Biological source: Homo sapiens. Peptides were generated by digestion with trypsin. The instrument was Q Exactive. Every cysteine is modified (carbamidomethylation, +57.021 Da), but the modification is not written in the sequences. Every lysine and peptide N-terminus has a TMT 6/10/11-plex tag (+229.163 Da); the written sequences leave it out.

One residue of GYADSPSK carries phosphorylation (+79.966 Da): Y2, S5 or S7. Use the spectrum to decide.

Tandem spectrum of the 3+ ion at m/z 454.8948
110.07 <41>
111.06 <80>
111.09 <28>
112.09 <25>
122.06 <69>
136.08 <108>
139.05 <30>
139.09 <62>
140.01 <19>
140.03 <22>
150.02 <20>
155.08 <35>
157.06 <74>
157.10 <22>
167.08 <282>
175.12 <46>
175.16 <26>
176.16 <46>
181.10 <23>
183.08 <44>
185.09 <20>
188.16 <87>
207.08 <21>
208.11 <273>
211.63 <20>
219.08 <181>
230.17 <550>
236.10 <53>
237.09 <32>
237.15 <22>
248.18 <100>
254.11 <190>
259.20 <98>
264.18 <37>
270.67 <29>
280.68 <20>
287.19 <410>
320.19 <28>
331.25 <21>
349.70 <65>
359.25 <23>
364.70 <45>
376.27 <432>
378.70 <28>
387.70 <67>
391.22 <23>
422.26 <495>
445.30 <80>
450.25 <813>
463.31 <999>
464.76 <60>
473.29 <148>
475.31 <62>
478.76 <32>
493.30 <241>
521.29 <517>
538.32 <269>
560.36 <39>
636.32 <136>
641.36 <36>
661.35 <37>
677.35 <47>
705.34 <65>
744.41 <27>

With the modification on S5 there is a fit to y3²⁺ at 280.68, y2 at 463.31 and y3 at 560.36; with it on S7 there is not. b2 at 450.25, b3 at 521.29 and b4 at 636.32: consistent with S5, not with Y2. The modification sits at S5, so the peptide is GYADS[+79.9663]PSK.

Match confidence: 0.99
Peak identities:
- 463.31: y2
- 450.25: b2
- 230.17: intact tag
- 521.29: b3
- 422.26: a2
- 376.27: y1
- 287.19: b1
- 167.08: internal PS-H2O
- 493.30: a3
- 636.32: b4
- 136.08: Y immonium
- 259.20: a1
- 445.30: y2-H2O
- 705.34: b5-H3PO4
- 560.36: y3
- 744.41: y5-H3PO4
- 359.25: y1-NH3
- 157.10: internal PS-CO
- 280.68: y3²⁺
- 185.09: internal PS